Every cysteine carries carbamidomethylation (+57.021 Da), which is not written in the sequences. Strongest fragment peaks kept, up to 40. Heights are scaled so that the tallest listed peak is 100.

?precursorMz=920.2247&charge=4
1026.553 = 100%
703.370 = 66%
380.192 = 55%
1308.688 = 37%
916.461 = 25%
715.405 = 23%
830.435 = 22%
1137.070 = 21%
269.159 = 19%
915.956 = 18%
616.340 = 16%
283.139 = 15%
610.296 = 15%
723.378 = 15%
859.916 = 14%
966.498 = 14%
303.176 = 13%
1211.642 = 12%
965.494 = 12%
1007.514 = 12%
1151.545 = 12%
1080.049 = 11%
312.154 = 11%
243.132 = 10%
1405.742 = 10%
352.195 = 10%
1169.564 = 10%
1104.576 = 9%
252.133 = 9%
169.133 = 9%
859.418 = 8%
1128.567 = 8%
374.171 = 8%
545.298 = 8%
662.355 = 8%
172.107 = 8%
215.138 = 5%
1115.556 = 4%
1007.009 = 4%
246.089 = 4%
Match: ELM[Oxidation]VQ[Deamidated]VHDTVPHTVNIVTAGNPPGQPIEVALEAGK
Estimated confidence: tentative
Alternative assignments: ELM[Oxidation]VQVHDTVPHTVN[Deamidated]IVTAGNPPGQPIEVALEAGK [doubtful]
Neutral mass: 3676.870 Da
Ions assigned under the best match:
380.192: int. PPGQ
916.461: b16 2+ isotope
1137.070: b21 2+
915.956: b16 2+
283.139: int. PGQ
859.916: b15 2+ isotope
1211.642: y12
965.494: b17 2+
1007.514: b18-NH3 2+
1151.545: b10-H2O
1080.049: b20 2+
243.132: b2
1405.742: y14
1169.564: b10
252.133: int. PPG
859.418: b15 2+
1128.567: b21-NH3 2+
215.138: a2
1007.009: b18-H2O 2+

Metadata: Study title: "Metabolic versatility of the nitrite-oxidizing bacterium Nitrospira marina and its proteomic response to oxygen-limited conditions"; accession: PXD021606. The origin of the sample is Nitrospira marina Nb-295. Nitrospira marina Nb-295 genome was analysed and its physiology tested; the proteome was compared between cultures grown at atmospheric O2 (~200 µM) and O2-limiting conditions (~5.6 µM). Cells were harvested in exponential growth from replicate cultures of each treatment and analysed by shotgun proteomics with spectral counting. Sample conditions: strain: Nb-295; material: cells. Digestion: trypsin. Analysis was carried out on Q Exactive.